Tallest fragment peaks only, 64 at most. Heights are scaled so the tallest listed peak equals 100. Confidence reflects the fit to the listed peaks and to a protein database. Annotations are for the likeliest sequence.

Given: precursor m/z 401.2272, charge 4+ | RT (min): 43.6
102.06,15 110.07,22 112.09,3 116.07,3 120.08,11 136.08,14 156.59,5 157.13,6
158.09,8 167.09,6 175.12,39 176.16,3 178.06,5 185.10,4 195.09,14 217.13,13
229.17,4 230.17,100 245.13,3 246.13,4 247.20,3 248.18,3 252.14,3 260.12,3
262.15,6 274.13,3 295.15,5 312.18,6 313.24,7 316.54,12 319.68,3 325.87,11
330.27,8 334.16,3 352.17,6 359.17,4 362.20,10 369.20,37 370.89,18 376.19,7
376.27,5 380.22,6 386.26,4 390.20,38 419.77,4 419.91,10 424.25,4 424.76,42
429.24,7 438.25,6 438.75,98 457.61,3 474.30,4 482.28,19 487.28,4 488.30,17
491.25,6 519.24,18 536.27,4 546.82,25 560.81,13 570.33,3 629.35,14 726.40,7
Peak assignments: {"102.06": "immonium E", "110.07": "immonium H", "112.09": "immonium R-NH3", "120.08": "immonium F", "156.59": "y2++", "158.09": "y1-NH3", "167.09": "GH-CO internal", "175.12": "y1", "185.10": "y3++", "195.09": "GH internal", "217.13": "PF-CO internal", "230.17": "whole tag", "245.13": "PF internal", "295.15": "y2-NH3", "312.18": "y2", "352.17": "y3-NH3", "362.20": "a1", "369.20": "y3", "390.20": "b1", "438.75": "b3++", "482.28": "y4", "487.28": "b4++", "491.25": "a2", "519.24": "b2", "560.81": "b5++", "629.35": "y5", "726.40": "y6"}
Putative peptide: [TMT6plex]-C[Carbamidomethyl]EK[TMT6plex]PFLGHR
How sure: 0.99
Formula: C66[13C]8H118N18[15N]2O17S; Share of listed intensity explained: 65%; Backbone bonds with an ion: 8 of 8; Observed mass: 1600.880 Da

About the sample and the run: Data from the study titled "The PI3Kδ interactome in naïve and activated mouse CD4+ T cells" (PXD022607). The biological source of the sample is Mus musculus. Sample conditions: material: CD4+ T cell blasts; extract: streptavidin affinity purification; mixed: p110δ-AviTag vs control pull-down, unstimulated vs TCR-stimulated. Proteolysis: trypsin. Instrument: Q Exactive Plus (fragmentation by HCD).